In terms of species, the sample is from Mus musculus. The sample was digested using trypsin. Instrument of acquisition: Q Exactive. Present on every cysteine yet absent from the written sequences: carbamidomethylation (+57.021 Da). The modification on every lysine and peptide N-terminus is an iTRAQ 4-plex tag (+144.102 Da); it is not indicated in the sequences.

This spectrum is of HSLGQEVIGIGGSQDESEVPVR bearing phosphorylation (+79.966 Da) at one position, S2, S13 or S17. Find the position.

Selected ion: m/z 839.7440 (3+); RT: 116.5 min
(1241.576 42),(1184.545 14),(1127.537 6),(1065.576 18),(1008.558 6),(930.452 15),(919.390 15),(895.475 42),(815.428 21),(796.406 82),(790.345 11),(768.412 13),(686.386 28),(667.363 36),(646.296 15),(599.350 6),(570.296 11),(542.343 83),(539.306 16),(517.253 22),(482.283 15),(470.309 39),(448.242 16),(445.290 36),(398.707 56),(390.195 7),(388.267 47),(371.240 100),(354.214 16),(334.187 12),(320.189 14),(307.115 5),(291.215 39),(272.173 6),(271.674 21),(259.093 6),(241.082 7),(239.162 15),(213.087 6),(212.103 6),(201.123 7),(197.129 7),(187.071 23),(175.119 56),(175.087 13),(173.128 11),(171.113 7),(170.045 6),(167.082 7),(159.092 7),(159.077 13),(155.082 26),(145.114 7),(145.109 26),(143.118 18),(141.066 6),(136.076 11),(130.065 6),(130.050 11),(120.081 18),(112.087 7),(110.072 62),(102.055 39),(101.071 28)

The modified residue is S13: HSLGQEVIGIGGS[Phospho]QDESEVPVR. Checked against y6 at 686.386, y7 at 815.428 and y8 at 930.452: S13 fits, no fit for S17. Localization to S13 is in line with b6++ at 398.707, b6 at 796.406 and b7 at 895.475; localization to S2 is not.

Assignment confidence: 99%
Fragment matches:
101.071: immonium Q
102.055: immonium E
110.072: immonium H
112.087: immonium R-NH3
143.118: int. LG-CO
145.109: whole tag
171.113: int. LG
173.128: int. SL-CO
175.119: y1
197.129: int. VP
201.123: int. SL
334.187: b5++
354.214: y3-NH3
371.240: y3
390.195: b6-NH3++
398.707: b6++
448.242: b7++
470.309: y4
482.283: b3
539.306: b4
599.350: y5
667.363: b5
686.386: y6
768.412: a6
796.406: b6
815.428: y7
895.475: b7
930.452: y8
1008.558: b8
1065.576: b9
1127.537: y10-H3PO4
1184.545: y11-H3PO4
1241.576: y12-H3PO4